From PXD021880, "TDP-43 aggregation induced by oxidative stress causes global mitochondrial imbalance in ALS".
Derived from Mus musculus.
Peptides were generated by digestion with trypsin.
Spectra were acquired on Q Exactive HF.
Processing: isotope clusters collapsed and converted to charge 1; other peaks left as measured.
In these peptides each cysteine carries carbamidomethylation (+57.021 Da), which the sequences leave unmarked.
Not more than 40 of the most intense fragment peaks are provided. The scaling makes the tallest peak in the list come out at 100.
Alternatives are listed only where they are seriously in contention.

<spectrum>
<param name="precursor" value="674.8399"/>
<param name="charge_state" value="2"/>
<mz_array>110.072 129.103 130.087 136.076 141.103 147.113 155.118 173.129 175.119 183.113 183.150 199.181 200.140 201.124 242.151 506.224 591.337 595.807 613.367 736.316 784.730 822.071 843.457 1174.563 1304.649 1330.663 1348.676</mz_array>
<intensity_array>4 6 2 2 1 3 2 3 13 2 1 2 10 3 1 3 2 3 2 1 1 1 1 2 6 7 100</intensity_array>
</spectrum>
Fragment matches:
y1 +R 175.119
y5 613.367
y7 +TE 843.457
y10++ +PLD(na) 595.807
b5 506.224
b7 +TE 736.316
b11 1174.563
precursor 1348.676
Best hit: GTPLDTEVPLER and a sodium ion in place of a proton (+21.982 Da), position not fixed by the fragments
Confidence: low
Also possible: -
Measured neutral mass: 1347.665 Da